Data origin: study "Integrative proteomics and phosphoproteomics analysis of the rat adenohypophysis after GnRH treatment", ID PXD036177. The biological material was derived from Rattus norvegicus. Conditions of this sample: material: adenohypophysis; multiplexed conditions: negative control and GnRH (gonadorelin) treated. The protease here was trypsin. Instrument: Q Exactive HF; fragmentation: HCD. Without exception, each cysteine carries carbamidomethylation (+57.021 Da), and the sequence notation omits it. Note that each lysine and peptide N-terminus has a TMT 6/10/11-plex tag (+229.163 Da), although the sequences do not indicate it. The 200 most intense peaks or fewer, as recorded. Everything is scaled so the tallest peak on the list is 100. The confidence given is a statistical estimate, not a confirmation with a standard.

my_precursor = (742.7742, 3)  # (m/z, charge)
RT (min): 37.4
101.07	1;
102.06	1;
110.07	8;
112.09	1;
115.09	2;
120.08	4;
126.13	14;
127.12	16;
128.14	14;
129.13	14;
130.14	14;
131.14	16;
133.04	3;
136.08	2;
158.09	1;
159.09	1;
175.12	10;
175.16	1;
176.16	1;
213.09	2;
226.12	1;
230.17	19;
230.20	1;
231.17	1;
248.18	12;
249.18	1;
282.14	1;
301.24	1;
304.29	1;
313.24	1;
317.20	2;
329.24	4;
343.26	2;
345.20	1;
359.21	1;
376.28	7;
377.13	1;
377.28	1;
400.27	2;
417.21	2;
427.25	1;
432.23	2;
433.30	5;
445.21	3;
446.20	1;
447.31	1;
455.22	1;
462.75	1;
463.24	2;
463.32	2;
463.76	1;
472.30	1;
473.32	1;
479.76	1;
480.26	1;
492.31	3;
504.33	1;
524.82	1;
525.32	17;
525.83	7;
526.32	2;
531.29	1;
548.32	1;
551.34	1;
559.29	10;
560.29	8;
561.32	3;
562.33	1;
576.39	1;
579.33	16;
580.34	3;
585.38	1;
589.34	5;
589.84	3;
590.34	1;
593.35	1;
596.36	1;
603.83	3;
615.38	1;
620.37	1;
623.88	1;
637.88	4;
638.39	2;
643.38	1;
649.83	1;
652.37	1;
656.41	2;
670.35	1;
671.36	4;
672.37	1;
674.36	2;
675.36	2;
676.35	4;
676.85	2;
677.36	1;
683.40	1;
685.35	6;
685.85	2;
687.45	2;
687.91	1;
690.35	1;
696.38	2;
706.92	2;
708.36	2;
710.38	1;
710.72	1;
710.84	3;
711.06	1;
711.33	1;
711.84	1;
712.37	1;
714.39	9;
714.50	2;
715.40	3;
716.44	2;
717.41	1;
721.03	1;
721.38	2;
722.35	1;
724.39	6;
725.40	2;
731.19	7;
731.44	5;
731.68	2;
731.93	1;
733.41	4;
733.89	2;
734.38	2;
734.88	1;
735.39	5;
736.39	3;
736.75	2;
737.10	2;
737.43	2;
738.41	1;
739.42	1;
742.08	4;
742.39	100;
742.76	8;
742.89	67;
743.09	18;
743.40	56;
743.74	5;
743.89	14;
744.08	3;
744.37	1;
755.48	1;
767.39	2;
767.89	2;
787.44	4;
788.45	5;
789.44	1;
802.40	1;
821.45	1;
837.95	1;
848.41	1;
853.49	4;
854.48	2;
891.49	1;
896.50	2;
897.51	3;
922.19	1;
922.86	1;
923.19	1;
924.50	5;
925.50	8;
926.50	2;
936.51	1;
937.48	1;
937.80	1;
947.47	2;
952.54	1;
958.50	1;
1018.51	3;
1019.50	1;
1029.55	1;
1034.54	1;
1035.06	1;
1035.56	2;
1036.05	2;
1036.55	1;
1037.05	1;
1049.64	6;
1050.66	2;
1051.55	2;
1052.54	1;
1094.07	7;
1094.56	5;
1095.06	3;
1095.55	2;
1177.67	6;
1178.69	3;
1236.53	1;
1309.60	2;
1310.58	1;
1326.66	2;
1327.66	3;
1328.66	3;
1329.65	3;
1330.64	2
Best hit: KFLSDPQVHTVLVER, 0.90
Chemical formula: C96[13C]8H170N24[15N]2O27; Monoisotopic mass: 2225.2938 Da; Precursor error: +3.1 ppm; Share of listed intensity explained: 24%; Observed mass: 2225.301 Da; Residues the ladder does not order: K1-D5, P6-Q7, V11-E14
Ions assigned: 101.07 -> immonium Q; 102.06 -> immonium E; 110.07 -> immonium H; 112.09 -> immonium R-NH3; 120.08 -> immonium F; 126.13 -> reporter; 127.12 -> reporter; 128.14 -> reporter; 129.13 -> reporter; 130.14 -> reporter; 131.14 -> reporter; 158.09 -> y1-NH3; 175.12 -> y1; 230.17 -> cleaved tag; 231.17 -> cleaved tag 13C; 427.25 -> y7^2+; 525.32 -> b5^2+; 525.83 -> b5^2+ 13C; 589.34 -> y10^2+; 589.84 -> y10^2+ 13C; 590.34 -> y10^2+ 13C2; 615.38 -> y5; 637.88 -> b7^2+; 716.44 -> y6; 737.10 -> precursor-NH3^3+; 737.43 -> precursor-NH3^3+ 13C; 853.49 -> y7; 1049.64 -> b5; 1177.67 -> y10